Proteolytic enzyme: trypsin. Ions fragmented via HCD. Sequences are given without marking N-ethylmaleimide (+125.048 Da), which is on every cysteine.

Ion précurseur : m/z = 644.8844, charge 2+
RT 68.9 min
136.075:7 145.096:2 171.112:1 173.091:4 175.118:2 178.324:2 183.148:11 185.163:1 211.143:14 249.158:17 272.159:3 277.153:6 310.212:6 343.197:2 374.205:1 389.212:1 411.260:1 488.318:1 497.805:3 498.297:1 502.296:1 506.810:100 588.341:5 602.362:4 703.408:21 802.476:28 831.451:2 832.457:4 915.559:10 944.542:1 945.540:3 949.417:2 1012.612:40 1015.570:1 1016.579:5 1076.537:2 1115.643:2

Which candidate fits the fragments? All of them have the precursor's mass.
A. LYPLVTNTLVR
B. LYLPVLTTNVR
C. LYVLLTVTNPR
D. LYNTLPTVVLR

A, LYPLVTNTLVR. The number of matched b and y ions is 12 for A, 8 for B, 5 for C and 5 for D.

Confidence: 0.99
Fragment assignments: 175.118 -> y1+, 488.318 -> y4+, 602.362 -> y5+, 703.408 -> y6+, 802.476 -> y7+, 915.559 -> y8+, 1012.612 -> y9+, 506.810 -> y9++, 588.341 -> y10++, 277.153 -> b2+, 374.205 -> b3+, 1015.570 -> b9+, 497.805 -> y9-H2O++, 498.297 -> y9-NH3++, 249.158 -> a2+, 183.148 -> internal PL-CO, 211.143 -> internal PL, 310.212 -> internal PLV, 411.260 -> internal PLVT, 136.075 -> immonium Y